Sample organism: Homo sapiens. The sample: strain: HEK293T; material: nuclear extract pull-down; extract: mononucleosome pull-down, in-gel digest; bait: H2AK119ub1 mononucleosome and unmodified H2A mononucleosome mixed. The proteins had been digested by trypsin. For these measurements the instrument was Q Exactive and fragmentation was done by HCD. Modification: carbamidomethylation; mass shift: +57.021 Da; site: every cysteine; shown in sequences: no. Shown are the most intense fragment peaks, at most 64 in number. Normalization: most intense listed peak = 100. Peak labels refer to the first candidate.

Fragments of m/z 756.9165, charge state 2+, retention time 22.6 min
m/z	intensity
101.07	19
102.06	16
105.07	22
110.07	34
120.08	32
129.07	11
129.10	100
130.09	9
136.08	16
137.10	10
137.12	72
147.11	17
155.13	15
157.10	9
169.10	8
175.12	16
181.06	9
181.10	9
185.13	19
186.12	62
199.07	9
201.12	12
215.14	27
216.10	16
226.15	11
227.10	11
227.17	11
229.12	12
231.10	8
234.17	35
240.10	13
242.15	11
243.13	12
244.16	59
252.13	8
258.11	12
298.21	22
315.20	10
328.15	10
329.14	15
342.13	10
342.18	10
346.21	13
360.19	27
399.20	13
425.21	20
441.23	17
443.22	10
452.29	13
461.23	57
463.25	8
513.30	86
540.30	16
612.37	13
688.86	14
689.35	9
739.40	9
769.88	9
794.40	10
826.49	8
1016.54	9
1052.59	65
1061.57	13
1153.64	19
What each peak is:
102.06: Imm-E
129.10: y1-H2O
130.09: y1-NH3
147.11: y1
226.15: y2-H2O
244.16: y2
315.20: y3
328.15: internal TPE
342.18: b4-H2O
360.19: b4
443.22: b5-H2O
461.23: b5
513.30: y5
540.30: internal PETLV
612.37: y6
826.49: y8
1052.59: y10
1153.64: y11
Peptide call: SSGKTPETLVPTAPK - 0.99
Modifications: none
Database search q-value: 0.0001
From protein: Mediator of DNA damage checkpoint protein 1 (MDC1, Q14676)
Neutral mass: 1511.818 Da
Order not shown by the fragments: S1-K4, P6-E7, T8-L9, P11-T12